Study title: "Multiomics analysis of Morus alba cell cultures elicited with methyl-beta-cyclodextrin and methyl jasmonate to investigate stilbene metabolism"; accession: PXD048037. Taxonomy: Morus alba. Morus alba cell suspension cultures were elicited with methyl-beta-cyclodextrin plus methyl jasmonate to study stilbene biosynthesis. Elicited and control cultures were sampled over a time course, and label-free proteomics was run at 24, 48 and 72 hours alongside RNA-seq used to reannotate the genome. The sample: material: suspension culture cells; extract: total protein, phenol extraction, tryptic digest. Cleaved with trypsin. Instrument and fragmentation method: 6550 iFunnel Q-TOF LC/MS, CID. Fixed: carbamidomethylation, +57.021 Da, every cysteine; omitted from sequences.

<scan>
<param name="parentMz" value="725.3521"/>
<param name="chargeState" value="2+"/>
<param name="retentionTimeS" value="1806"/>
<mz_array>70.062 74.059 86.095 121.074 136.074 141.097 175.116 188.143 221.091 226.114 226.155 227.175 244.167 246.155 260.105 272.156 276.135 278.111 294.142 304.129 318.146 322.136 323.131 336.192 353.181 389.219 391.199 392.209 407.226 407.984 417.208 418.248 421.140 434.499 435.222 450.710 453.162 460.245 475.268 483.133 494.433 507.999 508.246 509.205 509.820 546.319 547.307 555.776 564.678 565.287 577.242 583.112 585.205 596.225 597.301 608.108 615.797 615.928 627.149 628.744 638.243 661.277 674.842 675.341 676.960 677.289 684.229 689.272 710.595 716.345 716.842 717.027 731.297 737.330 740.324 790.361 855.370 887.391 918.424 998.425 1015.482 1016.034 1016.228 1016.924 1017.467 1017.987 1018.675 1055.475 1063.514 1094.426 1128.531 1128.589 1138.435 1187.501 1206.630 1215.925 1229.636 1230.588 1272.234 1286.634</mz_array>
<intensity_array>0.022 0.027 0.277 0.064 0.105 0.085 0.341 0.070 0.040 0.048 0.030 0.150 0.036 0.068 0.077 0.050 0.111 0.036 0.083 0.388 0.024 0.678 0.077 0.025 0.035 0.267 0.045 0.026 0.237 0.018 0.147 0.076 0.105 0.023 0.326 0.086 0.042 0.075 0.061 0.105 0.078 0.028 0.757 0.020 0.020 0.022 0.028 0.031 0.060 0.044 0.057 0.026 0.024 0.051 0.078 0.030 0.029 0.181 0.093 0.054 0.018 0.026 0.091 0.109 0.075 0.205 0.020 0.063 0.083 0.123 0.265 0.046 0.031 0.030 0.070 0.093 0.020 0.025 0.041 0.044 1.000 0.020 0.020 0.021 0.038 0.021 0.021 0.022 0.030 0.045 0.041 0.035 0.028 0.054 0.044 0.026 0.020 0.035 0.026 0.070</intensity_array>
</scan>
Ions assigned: 175.116 y1, 246.155 y2, 475.268 y5, 675.341 y7, 790.361 y8, 918.424 y9, 1015.482 y10, 508.246 y10²⁺, 1229.636 y12, 1286.634 y13, 221.091 b2, 322.136 b3, 435.222 b4, 450.710 y9-H2O²⁺, 555.776 y11-H2O²⁺, 304.129 b3-H2O, 417.208 b4-H2O, 887.391 b8-NH3, 1187.501 b12-NH3, 294.142 a3, 407.226 a4, 716.345 parent-H2O²⁺, 716.842 parent-NH3²⁺, 74.059 T immonium, 86.095 L/I immonium, 136.074 Y immonium
Best candidate: YGTLPQDEASAAAR
Certainty: high
Mods: none; Precursor error: +0.1 ppm; Share of listed intensity explained: 58%; Cleavages seen: 10 of 13; Source protein: WPP domain-containing protein (L484_006808, W9S572); Residues: 75-88; Order taken from the database: E8-A9, S10-A12